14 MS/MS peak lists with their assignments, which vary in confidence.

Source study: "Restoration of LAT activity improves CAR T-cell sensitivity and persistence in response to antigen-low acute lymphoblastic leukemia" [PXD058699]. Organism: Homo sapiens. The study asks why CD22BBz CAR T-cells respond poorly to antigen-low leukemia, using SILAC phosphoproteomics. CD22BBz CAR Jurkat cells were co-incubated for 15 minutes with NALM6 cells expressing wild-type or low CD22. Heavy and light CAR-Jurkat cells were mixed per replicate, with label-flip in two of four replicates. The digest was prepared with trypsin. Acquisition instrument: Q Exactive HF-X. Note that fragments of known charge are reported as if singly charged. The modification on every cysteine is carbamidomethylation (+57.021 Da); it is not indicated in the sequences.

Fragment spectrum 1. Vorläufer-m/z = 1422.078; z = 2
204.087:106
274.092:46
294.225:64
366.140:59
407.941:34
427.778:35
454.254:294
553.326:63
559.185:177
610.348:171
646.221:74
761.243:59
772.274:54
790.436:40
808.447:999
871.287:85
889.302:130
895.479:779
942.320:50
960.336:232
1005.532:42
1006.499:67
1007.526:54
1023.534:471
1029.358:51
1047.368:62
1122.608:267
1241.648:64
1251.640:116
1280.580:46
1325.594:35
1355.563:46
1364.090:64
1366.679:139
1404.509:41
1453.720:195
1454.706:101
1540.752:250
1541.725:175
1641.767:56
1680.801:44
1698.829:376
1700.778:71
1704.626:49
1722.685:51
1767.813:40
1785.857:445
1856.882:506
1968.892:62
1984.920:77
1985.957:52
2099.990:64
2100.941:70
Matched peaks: 294.225 (y2 +LR(+6.02)), 454.254 (y3 +C), 553.326 (y4 +V), 610.348 (y5 +G), 808.447 (y7 +PT), 895.479 (y8 +S), 1023.534 (y9 +Q), 1122.608 (y10 +V), 1251.640 (y11 +E), 1366.679 (y12 +D), 1453.720 (y13 +S), 1540.752 (y14 +S), 1641.767 (y15 +T), 1698.829 (y16 +G), 1785.857 (y17 +S), 1856.882 (y18 +A), 1984.920 (y19 +Q), 2099.990 (y20 +D), 790.436 (y7-18), 1005.532 (y9-18), 1006.499 (y9-17), 1680.801 (y16-18), 1767.813 (y17-18), 559.185 (b6-98), 646.221 (b7-98), 761.243 (b8-98), 889.302 (b9-98), 960.336 (b10-98), 1047.368 (b11-98)
First choice: MGS(+79.97)DGESDQASGTSSDEVQSPTGVCLR(+6.02)
Chance of being right: 75%
Competing matches: MGSDGES(+79.97)DQASGTSSDEVQSPTGVCLR(+6.02) (confidence 20%)
Neutral mass: 2842.141 Da

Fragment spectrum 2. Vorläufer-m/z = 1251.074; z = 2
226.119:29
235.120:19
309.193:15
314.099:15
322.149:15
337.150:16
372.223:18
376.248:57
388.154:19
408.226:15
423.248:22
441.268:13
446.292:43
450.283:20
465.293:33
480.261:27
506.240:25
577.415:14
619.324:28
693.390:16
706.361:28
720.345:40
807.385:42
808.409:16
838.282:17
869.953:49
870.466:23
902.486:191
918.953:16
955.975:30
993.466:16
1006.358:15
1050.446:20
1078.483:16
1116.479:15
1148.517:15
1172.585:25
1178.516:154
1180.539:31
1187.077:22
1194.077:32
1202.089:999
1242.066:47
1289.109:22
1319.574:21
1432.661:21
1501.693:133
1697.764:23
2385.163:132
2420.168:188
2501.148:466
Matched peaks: 619.324 (y4), 706.361 (y5 +S), 902.486 (y7 +PV), 918.953 (y14^2), 1319.574 (b11), 1432.661 (b12 +L), 869.953 (y14-98^2), 955.975 (y16-98^2), 1501.693 (b13-98), 1202.089 (precursor-98^2), 1242.066 (precursor-18^2), 2501.148 (precursor)
First choice: SIYEGDESFR(+6.02)ELS(+79.97)PVSFQYR(+6.02)
Chance of being right: 90%
Formula: C96[13C]12H158N27O39P; Bonds covered: 6 of 19; Neutral mass: 2500.133 Da

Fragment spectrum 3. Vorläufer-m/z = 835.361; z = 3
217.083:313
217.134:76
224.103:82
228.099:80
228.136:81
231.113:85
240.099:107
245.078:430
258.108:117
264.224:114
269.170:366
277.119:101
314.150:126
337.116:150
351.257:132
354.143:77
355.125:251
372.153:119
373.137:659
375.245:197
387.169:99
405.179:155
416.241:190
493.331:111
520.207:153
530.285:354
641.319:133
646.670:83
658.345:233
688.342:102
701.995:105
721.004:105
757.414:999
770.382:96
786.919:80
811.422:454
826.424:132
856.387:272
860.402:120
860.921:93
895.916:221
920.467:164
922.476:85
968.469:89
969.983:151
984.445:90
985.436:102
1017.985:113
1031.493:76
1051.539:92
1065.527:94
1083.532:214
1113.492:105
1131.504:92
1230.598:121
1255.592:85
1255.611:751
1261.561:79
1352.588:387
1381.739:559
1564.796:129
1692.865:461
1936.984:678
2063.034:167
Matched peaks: 264.224 (y2 +LK(+4.03)), 351.257 (y3 +S), 493.331 (y5 +AA), 922.476 (y9), 1051.539 (y10 +E), 1381.739 (y13 +PAR(+6.02)), 860.402 (y16^2 +GNS(+79.97)), 895.916 (y17^2 +A), 1017.985 (y19^2 +PF), 1564.796 (y15-98), 811.422 (y16-98^2), 1692.865 (y17-98), 920.467 (y18-98^2), 1936.984 (y19-98), 228.099 (b3-18), 372.153 (b5-98), 258.108 (DAA internal), 355.125 (EQD-18 internal), 373.137 (EQD internal)
First choice: TGSGS(+79.97)PFAGNS(+79.97)PAR(+6.02)EGEQDAASLK(+4.03)
Chance of being right: 50%
Competing matches: TGS(+79.97)GSPFAGNS(+79.97)PAR(+6.02)EGEQDAASLK(+4.03) (confidence 20%); T(+79.97)GSGSPFAGNS(+79.97)PAR(+6.02)EGEQDAASLK(+4.03) (confidence 20%)
Neutral mass: 2503.061 Da

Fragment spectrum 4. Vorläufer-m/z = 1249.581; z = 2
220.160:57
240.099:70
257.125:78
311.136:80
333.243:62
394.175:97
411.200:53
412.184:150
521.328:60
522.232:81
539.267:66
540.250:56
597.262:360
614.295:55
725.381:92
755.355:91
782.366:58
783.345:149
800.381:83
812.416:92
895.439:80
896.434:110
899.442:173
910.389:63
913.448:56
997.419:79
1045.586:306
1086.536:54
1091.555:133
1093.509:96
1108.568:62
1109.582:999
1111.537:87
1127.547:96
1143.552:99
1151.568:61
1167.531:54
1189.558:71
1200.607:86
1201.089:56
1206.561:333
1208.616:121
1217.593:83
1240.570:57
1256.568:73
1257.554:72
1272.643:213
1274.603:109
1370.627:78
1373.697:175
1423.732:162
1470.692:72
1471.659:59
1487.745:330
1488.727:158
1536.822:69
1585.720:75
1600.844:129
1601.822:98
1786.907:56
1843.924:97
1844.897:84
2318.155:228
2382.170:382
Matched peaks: 910.389 (y8), 997.419 (y9 +S), 1370.627 (y12 +YPL), 1471.659 (y13 +T), 1585.720 (y14 +N), 257.125 (b2 +QQ), 614.295 (b6), 800.381 (b7 +W), 913.448 (b8 +I), 220.160 (y2-98), 333.243 (y3-98), 521.328 (y5-98), 725.381 (y7-98), 812.416 (y8-98), 899.442 (y9-98), 1109.582 (y11-98), 1189.558 (y11-18), 1272.643 (y12-98), 1373.697 (y13-98), 1487.745 (y14-98), 1600.844 (y15-98), 1786.907 (y16-98), 1843.924 (y17-98), 240.099 (b2-17), 311.136 (b3-17), 411.200 (b4-18), 412.184 (b4-17), 539.267 (b5-18), 540.250 (b5-17), 597.262 (b6-17), 782.366 (b7-18), 783.345 (b7-17), 895.439 (b8-18), 896.434 (b8-17), 1111.537 (b10-17), 1274.603 (b11-17), 1200.607 (precursor-98^2), 1217.593 (precursor-64^2), 1240.570 (precursor-18^2)
First choice: QQATQGWINTYPLSSGM(+15.99)STIS(+79.97)K(+4.03)
Chance of being right: 90%
Formula: C104H161[2H]4N28O39PS; Bonds covered: 8 of 21; Neutral mass: 2497.147 Da

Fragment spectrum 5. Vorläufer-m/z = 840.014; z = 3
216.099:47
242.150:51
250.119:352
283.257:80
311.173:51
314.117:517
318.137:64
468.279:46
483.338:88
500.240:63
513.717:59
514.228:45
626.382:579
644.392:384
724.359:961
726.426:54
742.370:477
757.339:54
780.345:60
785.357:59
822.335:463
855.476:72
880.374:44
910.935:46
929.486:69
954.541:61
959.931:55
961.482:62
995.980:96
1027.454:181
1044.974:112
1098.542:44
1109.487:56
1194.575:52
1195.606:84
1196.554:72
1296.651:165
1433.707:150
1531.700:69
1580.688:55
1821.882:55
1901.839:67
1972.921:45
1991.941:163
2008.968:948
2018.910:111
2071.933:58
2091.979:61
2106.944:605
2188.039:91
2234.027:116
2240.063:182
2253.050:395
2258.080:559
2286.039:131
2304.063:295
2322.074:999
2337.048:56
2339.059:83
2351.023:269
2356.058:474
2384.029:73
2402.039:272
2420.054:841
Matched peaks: 283.257 (y2 +K(+4.03)K(+4.03)), 483.338 (y4 +AE), 726.426 (y6 +QD), 855.476 (y7 +E), 954.541 (y8 +V), 1531.700 (y13), 959.931 (y17^2), 2106.944 (y19 +ST), 2351.023 (y21 +PM(+15.99)), 1195.606 (y11-98), 1296.651 (y12-98), 1433.707 (y13-98), 757.339 (y13-18^2), 1901.839 (y17-17), 910.935 (y17-98^2), 961.482 (y18-98^2), 2008.968 (y19-98), 1044.974 (y19-18^2), 2253.050 (y21-98), 314.117 (b3-98), 513.717 (b10-98^2)
First choice: S(+79.97)PM(+15.99)STNSSVHTGS(+79.97)DVEQDAEK(+4.03)K(+4.03)
Chance of being right: 75%
Competing matches: S(+79.97)PM(+15.99)STNSSVHT(+79.97)GSDVEQDAEK(+4.03)K(+4.03) (confidence 10%); SPM(+15.99)S(+79.97)TNSSVHTGS(+79.97)DVEQDAEK(+4.03)K(+4.03) (confidence 5%)
Neutral mass: 2517.020 Da

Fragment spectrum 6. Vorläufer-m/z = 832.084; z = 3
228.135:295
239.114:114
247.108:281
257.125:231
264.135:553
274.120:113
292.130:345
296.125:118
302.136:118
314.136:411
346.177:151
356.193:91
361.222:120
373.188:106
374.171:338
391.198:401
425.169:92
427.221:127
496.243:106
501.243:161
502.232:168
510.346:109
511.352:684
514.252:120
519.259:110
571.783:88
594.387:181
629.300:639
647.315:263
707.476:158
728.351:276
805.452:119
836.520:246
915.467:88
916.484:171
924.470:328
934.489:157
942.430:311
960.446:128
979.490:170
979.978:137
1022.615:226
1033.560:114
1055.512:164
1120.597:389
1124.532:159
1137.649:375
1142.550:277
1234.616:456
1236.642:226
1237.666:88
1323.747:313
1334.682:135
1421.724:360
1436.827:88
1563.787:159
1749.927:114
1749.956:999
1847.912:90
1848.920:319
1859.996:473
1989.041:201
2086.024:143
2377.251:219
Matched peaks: 511.352 (y4), 805.452 (y6 +LT(+79.97)), 934.489 (y7 +E), 1033.560 (y8 +V), 1120.597 (y9 +S), 1334.682 (y11 +VD), 1421.724 (y12 +S), 924.470 (y16^2), 292.130 (b2 +QY), 391.198 (b3 +V), 519.259 (b4 +Q), 647.315 (b5 +Q), 960.446 (b8 +PTD), 594.387 (y5-98), 707.476 (y6-98), 836.520 (y7-98), 916.484 (y7-18), 1022.615 (y9-98), 1137.649 (y10-98), 1323.747 (y12-98), 1436.827 (y13-98), 1749.956 (y16-98), 915.467 (y16-18^2), 979.490 (y17-18^2), 979.978 (y17-17^2), 2086.024 (y18-18), 274.120 (b2-18), 373.188 (b3-18), 374.171 (b3-17), 501.243 (b4-18), 502.232 (b4-17), 629.300 (b5-18), 942.430 (b8-18), 1055.512 (b9-18), 1142.550 (b10-18), 264.135 (a2), 228.135 (VQ internal), 257.125 (QQ internal), 296.125 (PTD-18 internal), 302.136 (SVD internal), 314.136 (PTD internal), 356.193 (VQQ internal), 361.222 (PMK(+4.03) internal), 427.221 (PTDL internal), 514.252 (PTDLS internal)
First choice: QYVQQPTDLSVDSVELT(+79.97)PMK(+4.03)K(+4.03)
Chance of being right: 99%
Formula: C105H165[2H]8N26O39PS; Bonds covered: 12 of 20; Neutral mass: 2493.230 Da

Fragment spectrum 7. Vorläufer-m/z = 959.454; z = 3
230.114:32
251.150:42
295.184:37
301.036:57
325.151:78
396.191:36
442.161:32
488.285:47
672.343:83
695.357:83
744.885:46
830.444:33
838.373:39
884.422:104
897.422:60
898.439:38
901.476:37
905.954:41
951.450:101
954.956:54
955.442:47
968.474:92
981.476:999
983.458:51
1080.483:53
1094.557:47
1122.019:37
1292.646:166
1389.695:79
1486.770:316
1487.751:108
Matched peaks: 295.184 (y3 +GGR(+6.02)), 672.343 (y6 +ETF), 884.422 (y8 +PD), 981.476 (y9 +P), 1094.557 (y10 +I), 1292.646 (y12 +PT), 1389.695 (y13 +P), 695.357 (y13^2), 1486.770 (y14 +P), 954.956 (y18^2), 897.422 (b9), 968.474 (b10 +A), 905.954 (y18-98^2), 442.161 (b5-17), 951.450 (b10-17)
First choice: AGSNEDPILAPSGT(+79.97)PPPTIPPDETFGGR(+6.02)
Chance of being right: 50%
Competing matches: AGSNEDPILAPS(+79.97)GTPPPTIPPDETFGGR(+6.02) (confidence 35%)
Neutral mass: 2875.340 Da

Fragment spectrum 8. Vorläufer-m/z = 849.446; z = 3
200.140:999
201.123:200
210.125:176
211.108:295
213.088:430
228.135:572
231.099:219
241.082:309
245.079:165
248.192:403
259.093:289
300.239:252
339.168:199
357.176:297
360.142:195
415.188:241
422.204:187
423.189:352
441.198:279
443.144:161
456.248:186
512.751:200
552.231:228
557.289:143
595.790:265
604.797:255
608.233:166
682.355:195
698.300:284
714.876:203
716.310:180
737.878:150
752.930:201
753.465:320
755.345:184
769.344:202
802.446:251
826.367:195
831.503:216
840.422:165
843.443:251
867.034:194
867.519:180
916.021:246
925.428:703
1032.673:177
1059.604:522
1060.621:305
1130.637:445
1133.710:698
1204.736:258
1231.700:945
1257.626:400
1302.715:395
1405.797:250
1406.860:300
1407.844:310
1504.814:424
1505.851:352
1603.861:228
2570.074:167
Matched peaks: 248.192 (y2 +PK(+4.03)), 415.188 (y3 +S(+79.97)), 1059.604 (y9), 1130.637 (y10 +A), 1231.700 (y11 +T), 1302.715 (y12 +A), 1504.814 (y14 +TT), 752.930 (y14^2), 1603.861 (y15 +V), 802.446 (y15^2), 916.021 (y18^2 +AGV), 228.135 (b2 +QV), 357.176 (b3 +E), 716.310 (b6 +TEE), 1032.673 (y10-98), 1133.710 (y11-98), 1204.736 (y12-98), 1406.860 (y14-98), 753.465 (y15-98^2), 831.503 (y17-98^2), 867.034 (y18-98^2), 210.125 (b2-18), 211.108 (b2-17), 339.168 (b3-18), 441.198 (b4-17), 698.300 (b6-18), 769.344 (b7-18), 826.367 (b8-18), 925.428 (b9-18), 200.140 (a2), 843.443 (precursor-18^3), 201.123 (VT internal), 213.088 (ET-18 internal), 231.099 (ET internal), 241.082 (EE-18 internal), 259.093 (EE internal), 360.142 (ETE internal)
First choice: QVETEEAGVVTTATASVNLK(+4.03)VS(+79.97)PK(+4.03)
Chance of being right: 98%
Formula: C105H173[2H]8N28O42P; Bonds covered: 11 of 23; Neutral mass: 2545.316 Da

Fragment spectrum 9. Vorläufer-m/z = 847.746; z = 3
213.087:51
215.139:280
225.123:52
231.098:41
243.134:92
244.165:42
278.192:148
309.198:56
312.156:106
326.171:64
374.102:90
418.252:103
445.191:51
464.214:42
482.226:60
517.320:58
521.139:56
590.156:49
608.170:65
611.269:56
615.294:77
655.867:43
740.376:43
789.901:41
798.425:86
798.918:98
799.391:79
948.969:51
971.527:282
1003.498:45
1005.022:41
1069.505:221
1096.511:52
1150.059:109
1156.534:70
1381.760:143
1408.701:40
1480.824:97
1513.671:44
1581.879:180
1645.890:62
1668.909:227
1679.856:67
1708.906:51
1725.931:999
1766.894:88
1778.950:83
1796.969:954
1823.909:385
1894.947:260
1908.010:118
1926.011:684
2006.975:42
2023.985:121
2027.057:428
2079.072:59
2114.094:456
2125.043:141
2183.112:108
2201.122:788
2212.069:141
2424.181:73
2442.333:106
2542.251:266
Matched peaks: 309.198 (y2 +QR(+6.02)), 1096.511 (y8), 1408.701 (y12), 740.376 (y13^2 +A), 789.901 (y14^2 +V), 1679.856 (y15 +T), 1766.894 (y16 +S), 1823.909 (y17 +G), 1894.947 (y18 +A), 2023.985 (y19 +E), 2125.043 (y20 +T), 2212.069 (y21 +S), 1150.059 (y22^2 +S), 243.134 (b2 +EL), 655.867 (y12-98^2), 1381.760 (y13-98), 1480.824 (y14-98), 1581.879 (y15-98), 1668.909 (y16-98), 1725.931 (y17-98), 1796.969 (y18-98), 1926.011 (y19-98), 2006.975 (y19-17), 1003.498 (y19-18^2), 2027.057 (y20-98), 2114.094 (y21-98), 2201.122 (y22-98), 225.123 (b2-18), 312.156 (b3-18), 215.139 (a2), 213.087 (TE-18 internal), 231.098 (TE internal)
First choice: ELSSTEAGSTVAGAALR(+6.02)PS(+79.97)HHSQR(+6.02)
Chance of being right: 50%
Competing matches: ELSSTEAGSTVAGAALR(+6.02)PSHHS(+79.97)QR(+6.02) (confidence 50%)
Neutral mass: 2540.216 Da

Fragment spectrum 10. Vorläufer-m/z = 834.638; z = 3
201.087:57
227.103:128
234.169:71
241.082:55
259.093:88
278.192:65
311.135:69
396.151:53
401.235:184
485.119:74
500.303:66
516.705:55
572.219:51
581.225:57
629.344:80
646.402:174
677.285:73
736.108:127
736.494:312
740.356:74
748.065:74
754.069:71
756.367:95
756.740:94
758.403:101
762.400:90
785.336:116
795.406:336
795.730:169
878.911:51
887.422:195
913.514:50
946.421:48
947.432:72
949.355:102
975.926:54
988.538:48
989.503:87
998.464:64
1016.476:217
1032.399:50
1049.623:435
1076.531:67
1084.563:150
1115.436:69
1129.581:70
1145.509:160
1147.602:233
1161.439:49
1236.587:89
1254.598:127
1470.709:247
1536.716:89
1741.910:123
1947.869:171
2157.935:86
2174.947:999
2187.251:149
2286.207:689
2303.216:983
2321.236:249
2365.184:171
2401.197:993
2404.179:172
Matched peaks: 401.235 (y3 +SYK(+4.03)), 500.303 (y4 +V), 629.344 (y5 +E), 887.422 (y7 +EE), 1016.476 (y8 +E), 1145.509 (y9 +E), 998.464 (y8-18), 949.355 (b8-98)
First choice: EDR(+6.02)ENS(+79.97)DDT(+79.97)EEEEEEVSYK(+4.03)
Chance of being right: 90%
Formula: C86[13C]6H136[2H]4N24O53P2; Bonds covered: 6 of 18; Neutral mass: 2500.892 Da

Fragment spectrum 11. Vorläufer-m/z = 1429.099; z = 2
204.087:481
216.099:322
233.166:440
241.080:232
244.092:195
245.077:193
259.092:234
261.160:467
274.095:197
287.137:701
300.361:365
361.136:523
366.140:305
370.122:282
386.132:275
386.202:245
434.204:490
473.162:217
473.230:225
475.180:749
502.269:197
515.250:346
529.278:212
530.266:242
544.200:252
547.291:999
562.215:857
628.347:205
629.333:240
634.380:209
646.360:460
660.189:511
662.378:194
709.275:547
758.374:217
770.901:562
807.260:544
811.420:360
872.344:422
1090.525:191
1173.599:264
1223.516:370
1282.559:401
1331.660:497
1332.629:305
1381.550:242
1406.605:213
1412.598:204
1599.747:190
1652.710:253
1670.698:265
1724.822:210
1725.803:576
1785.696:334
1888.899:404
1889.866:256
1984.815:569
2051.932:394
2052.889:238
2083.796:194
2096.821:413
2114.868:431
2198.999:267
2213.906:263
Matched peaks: 660.189 (y6), 807.260 (y7 +F), 261.160 (b2 +LF), 547.291 (b5 +TNA), 646.360 (b6 +V), 1724.822 (b15), 361.136 (y4-98), 475.180 (y5-98), 562.215 (y6-98), 709.275 (y7-98), 872.344 (y8-98), 1282.559 (y11-98), 1984.815 (y17-98), 529.278 (b5-18), 530.266 (b5-17), 628.347 (b6-18), 629.333 (b6-17), 758.374 (b7-17), 233.166 (a2), 287.137 (TNA internal), 386.202 (TNAV internal), 434.204 (FTNA internal)
First choice: LFTNAVESLDEEEK(+4.03)DYYFSNS(+79.97)DSA
Chance of being right: 90%
Competing matches: LFTNAVESLDEEEK(+4.03)DYYFSNSDS(+79.97)A (confidence 5%)
Formula: C121H170[2H]4N27O51P; Bonds covered: 6 of 23; Neutral mass: 2856.183 Da

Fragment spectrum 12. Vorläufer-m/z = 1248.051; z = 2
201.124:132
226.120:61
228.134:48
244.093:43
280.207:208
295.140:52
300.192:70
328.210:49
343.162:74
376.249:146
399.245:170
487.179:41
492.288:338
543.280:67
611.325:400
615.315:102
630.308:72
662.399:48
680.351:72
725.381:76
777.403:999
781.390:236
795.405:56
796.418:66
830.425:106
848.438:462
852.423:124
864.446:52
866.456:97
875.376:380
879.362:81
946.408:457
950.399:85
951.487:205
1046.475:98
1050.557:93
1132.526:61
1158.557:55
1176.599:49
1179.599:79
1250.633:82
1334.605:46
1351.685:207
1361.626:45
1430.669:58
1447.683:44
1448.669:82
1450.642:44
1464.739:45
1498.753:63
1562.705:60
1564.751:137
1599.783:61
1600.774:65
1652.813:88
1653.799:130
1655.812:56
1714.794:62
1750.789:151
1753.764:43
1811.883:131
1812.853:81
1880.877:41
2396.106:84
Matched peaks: 280.207 (y2 +VR(+6.02)), 492.288 (y4 +PD), 662.399 (y6 +AV), 864.446 (y8 +SD), 951.487 (y9 +S), 1050.557 (y10 +V), 1179.599 (y11 +E), 1250.633 (y12 +A), 1351.685 (y13 +T), 1498.753 (y14 +F), 1599.783 (y15 +T), 1811.883 (y17 +PD), 1600.774 (y15 M+1)
First choice: GSSDAVS(+79.97)PDTFTAEVSSDAVPDVR(+6.02)
Chance of being right: 70%
Competing matches: GSS(+79.97)DAVSPDTFTAEVSSDAVPDVR(+6.02) (confidence 15%); GS(+79.97)SDAVSPDTFTAEVSSDAVPDVR(+6.02) (confidence 10%)
Neutral mass: 2494.087 Da

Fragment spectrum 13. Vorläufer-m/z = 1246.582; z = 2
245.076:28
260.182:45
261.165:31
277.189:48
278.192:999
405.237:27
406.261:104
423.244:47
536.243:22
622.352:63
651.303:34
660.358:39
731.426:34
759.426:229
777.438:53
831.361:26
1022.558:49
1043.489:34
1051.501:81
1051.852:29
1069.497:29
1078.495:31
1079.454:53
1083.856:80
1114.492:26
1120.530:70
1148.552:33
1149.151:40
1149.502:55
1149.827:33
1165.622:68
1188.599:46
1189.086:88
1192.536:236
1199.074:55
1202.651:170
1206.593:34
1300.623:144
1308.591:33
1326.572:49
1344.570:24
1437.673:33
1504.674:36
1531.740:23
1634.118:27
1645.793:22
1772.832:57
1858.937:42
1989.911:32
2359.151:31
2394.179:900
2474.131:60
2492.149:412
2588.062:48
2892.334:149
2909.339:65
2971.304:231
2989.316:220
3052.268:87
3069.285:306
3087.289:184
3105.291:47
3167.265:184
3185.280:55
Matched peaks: 406.261 (y4), 1300.623 (y11), 536.243 (b4), 1079.454 (b9), 1192.536 (b10 +L), 1772.832 (b15), 622.352 (y6-98), 831.361 (y7-17), 1202.651 (y11-98), 1858.937 (y17-98), 1043.489 (b18-98^2), 2492.149 (precursor)
First choice: K(+4.03)ENCPACSQLPQNIQFS(+79.97)PSAK(+4.03)
Chance of being right: 90%
Formula: C101H155[2H]8N30O37PS2; Bonds covered: 5 of 20; Neutral mass: 2491.149 Da

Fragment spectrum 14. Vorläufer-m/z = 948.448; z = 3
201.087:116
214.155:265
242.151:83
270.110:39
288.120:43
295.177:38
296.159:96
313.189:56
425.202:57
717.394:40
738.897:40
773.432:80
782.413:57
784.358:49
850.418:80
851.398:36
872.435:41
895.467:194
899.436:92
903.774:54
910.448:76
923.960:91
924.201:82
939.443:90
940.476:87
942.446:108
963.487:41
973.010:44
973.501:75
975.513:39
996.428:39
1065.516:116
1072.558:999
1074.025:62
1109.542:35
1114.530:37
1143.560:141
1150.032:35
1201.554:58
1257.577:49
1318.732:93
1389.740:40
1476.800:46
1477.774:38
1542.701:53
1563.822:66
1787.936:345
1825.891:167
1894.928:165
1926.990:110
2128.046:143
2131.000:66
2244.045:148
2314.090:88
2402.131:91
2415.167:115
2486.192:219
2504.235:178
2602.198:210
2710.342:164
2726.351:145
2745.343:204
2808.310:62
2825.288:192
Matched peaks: 773.432 (y7), 975.513 (y9 +AM), 1072.558 (y10 +P), 1318.732 (y13 +GGK(+4.03)), 1389.740 (y14 +A), 1476.800 (y15 +S), 738.897 (y15^2), 1563.822 (y16 +S), 782.413 (y16^2), 1065.516 (y21^2), 2244.045 (y22 +N), 2402.131 (y24 +SA), 1201.554 (y24^2), 2602.198 (y26 +AE), 242.151 (b2 +QI), 313.189 (b3 +A), 973.010 (y20-98^2), 1257.577 (y25-17^2), 2504.235 (y26-98), 295.177 (b3-18), 296.159 (b3-17), 425.202 (b4-17), 784.358 (b8-17), 214.155 (a2), 942.446 (precursor-18^3), 201.087 (AE internal), 270.110 (AES-18 internal), 288.120 (AES internal)
First choice: QIAESANSSS(+79.97)PQSSAGGK(+4.03)PAMSYASALR(+6.02)
Chance of being right: 70%
Competing matches: QIAESANSS(+79.97)SPQSSAGGK(+4.03)PAMSYASALR(+6.02) (confidence 15%)
Neutral mass: 2842.322 Da